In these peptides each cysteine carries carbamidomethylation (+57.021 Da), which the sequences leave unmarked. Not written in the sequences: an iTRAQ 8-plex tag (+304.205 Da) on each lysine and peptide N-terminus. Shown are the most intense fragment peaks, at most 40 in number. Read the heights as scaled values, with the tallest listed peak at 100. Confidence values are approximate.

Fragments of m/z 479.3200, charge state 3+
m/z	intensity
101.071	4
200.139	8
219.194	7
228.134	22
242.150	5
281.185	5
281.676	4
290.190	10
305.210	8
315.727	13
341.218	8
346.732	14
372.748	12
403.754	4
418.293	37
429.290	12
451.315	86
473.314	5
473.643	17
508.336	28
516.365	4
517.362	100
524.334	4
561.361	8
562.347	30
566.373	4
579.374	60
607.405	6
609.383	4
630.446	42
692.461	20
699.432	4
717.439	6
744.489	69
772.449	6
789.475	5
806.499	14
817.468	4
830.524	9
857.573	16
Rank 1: LVINLQK - 0.99
PTMs: only the fixed ones
Matched intensity: 82%
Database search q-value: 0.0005
From protein: CS domain-containing protein (PTTT1_LOCUS4464, A0A8J9WZX5)
Species: Phaeodactylum tricornutum
Precursor neutral mass: 1434.938 Da
Stretches of unproven order: none
Identified fragments:
- 101.07: Imm-Q
- 200.14: int. IN-CO
- 228.13: int. IN
- 242.15: int. LQ
- 281.68: y2-NH3(2+)
- 290.19: y2(2+)
- 305.21: cleaved tag
- 341.22: int. INL
- 346.73: y3(2+)
- 403.75: y4(2+)
- 418.29: b1
- 451.32: y1
- 473.31: precursor-H2O(3+)
- 473.64: precursor-NH3(3+)
- 517.36: b2
- 561.36: y2-H2O
- 562.35: y2-NH3
- 579.37: y2
- 630.45: b3
- 692.46: y3
- 744.49: b4
- 789.48: y4-NH3
- 806.50: y4
- 857.57: b5

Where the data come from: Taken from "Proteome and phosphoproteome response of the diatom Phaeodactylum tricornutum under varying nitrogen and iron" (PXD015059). Source species: Phaeodactylum tricornutum. Peptides were produced with trypsin as the protease. What were the spectra measured on? LTQ Orbitrap Velos.